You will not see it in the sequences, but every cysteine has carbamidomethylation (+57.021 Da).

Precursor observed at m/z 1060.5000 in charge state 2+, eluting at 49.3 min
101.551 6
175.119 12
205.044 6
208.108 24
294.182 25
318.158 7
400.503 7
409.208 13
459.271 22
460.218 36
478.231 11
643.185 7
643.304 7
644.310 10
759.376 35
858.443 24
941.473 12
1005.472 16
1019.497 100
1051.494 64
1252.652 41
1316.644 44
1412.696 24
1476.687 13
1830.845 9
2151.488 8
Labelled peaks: 175.119 [y1]; 459.271 [y4]; 759.376 [y7]; 858.443 [y8]; 1005.472 [y9]; 1316.644 [y12]; 1476.687 [y13]; 644.310 [b6]; 1412.696 [y13-CH4SO]; 208.108 [b2-H2O]; 409.208 [b4-NH3]; 1051.494 [parent-H2O++]
Top hit: QPLSSMCPTIM(ox)VGQDGQVR (prob. 90%)
Formula: C86H146N26O30S3 | Mass error: -0.3 ppm | Explained intensity: 52% | Backbone bonds with an ion: 7 of 18 | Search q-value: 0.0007 | Stretches of unproven order: Q1-M6, P8-I10, G13-D15, G16-V18

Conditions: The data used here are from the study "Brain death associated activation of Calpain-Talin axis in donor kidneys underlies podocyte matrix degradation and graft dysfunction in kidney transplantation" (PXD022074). The sample analysed here came from Homo sapiens. Biopsies homogenised in RIPA with inhibitors; pools of five per outcome separated by SDS-PAGE, lanes cut into horizontal slices, in-gel reduction, alkylation and trypsin digestion; nano-UHPLC-MS/MS on Q Exactive HF, label-free. The sample: run type: fraction series; material: kidney cortex biopsy, pooled; fraction: gel slice 19. Protein cleavage by trypsin. Note that the instrument was Q Exactive HF.